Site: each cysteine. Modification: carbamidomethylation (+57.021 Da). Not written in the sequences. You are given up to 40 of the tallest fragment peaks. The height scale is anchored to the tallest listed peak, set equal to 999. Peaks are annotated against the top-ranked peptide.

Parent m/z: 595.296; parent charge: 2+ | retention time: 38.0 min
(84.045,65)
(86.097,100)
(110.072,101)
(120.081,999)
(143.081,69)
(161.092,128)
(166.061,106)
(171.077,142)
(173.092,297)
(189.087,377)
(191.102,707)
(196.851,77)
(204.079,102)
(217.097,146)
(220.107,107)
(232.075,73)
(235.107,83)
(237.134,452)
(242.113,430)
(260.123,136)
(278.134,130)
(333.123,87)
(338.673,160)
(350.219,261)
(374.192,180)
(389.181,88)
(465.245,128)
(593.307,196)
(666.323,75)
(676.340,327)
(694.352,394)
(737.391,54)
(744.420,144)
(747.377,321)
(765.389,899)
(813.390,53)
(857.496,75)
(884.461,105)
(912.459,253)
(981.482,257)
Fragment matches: {"84.045": "Imm-Q-NH3", "86.097": "Imm-L/I", "110.072": "Imm-H", "120.081": "Imm-F", "161.092": "internal ST-CO", "171.077": "internal ST-H2O", "173.092": "y2-H2O", "189.087": "internal ST", "191.102": "y2", "217.097": "internal FS-H2O", "235.107": "internal FS", "237.134": "b2", "260.123": "y3-H2O", "278.134": "y3", "338.673": "b6-H2O++", "350.219": "b3", "374.192": "b7-H2O++", "465.245": "b4", "593.307": "b5", "676.340": "b6-H2O", "694.352": "b6", "737.391": "a7", "747.377": "b7-H2O", "765.389": "b7", "884.461": "a8", "912.459": "b8", "981.482": "b9-H2O"}
Ranking:
#1 VHIDQTAFSTA | firm
Formula: C52H80N14O18
Theoretical neutral mass: 1188.5775 Da
Matched intensity: 83%
Cleavages seen: 8 of 10
Source protein: 7alpha-cephem-methoxylase P8 chain (SMACR_02342, A0A8S8ZXA4)
Protein positions: 149-159
Taxon: Sordaria macrospora
Specificity: one end was not made by the enzyme
Residues whose order the peaks leave open: V1-H2, T10-A11

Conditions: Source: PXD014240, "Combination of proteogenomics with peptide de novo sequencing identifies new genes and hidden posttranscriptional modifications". The sample was obtained from Sordaria macrospora. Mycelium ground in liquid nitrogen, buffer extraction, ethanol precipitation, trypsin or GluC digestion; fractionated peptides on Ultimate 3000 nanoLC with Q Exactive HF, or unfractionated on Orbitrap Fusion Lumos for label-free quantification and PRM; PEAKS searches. Sample conditions: strain: R19027 (wild type); genotype: wild type; genome: PRJNA391581; material: mycelium; time: 7 days; medium: BMM liquid medium; method: trypsin digestion, pH 8. The proteins had been digested by trypsin.